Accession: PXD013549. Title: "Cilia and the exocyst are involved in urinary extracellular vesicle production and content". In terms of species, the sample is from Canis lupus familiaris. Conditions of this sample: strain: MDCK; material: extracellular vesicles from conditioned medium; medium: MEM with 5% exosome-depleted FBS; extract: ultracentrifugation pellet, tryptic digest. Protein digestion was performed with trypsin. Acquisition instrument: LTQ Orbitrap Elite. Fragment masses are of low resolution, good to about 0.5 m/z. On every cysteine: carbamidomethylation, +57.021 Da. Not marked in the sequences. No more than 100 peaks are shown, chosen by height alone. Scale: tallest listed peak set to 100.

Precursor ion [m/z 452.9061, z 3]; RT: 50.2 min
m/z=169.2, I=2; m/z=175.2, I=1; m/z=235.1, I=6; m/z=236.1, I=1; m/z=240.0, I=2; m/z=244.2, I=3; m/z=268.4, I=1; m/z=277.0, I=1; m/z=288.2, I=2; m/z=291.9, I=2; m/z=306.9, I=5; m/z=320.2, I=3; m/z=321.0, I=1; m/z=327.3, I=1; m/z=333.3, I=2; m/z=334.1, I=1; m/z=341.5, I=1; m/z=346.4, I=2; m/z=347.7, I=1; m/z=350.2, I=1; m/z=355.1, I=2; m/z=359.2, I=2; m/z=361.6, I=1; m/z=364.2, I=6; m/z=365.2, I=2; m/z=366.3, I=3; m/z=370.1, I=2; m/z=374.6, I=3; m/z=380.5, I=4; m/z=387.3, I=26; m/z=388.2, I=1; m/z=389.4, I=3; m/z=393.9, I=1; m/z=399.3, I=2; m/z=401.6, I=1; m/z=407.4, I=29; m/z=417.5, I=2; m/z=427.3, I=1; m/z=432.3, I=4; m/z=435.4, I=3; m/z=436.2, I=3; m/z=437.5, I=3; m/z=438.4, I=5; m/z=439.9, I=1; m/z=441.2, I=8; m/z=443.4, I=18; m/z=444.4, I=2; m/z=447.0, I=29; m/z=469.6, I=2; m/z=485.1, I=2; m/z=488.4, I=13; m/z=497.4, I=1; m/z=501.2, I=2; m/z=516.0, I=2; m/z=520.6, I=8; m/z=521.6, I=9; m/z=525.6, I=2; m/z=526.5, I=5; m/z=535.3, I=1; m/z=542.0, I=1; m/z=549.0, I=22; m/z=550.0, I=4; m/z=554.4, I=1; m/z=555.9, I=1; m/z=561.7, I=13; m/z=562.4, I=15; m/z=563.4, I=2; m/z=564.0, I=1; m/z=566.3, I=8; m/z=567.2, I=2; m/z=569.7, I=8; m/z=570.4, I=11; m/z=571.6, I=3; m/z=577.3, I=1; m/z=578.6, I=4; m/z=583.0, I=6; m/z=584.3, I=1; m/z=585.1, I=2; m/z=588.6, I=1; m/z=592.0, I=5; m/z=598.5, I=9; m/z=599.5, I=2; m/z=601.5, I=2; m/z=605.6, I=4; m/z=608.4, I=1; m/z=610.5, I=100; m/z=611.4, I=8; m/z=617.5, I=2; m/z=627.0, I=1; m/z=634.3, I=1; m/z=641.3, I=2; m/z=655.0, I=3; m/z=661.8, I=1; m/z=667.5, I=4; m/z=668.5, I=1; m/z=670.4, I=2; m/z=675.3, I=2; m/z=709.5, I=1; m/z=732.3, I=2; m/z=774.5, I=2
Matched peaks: 389.4 -> y3 +TLR; 617.5 -> y5 +EV; 387.3 -> y6^2 +R; 561.7 -> y9^2 +FSD; 610.5 -> y10^2 +P; 407.4 -> y10^3; 592.0 -> b10^2; 364.2 -> b3-H2O; 566.3 -> b5-H2O; 488.4 -> y4 or y8^2; 447.0 -> precursor-H2O^3; 567.2 -> b5-H2O+i
Call: HPFSDREVTLR
Probability correct: 0.99
Alternative assignments: nothing close
Modifications: none; Monoisotopic mass: 1355.6946 Da; Precursor mass error: +1.4 ppm; Share of listed intensity explained: 45%; Bond coverage: 6 of 10; Measured neutral mass: 1355.696 Da; Stretches of unproven order: F3-D5, E7-V8, T9-L10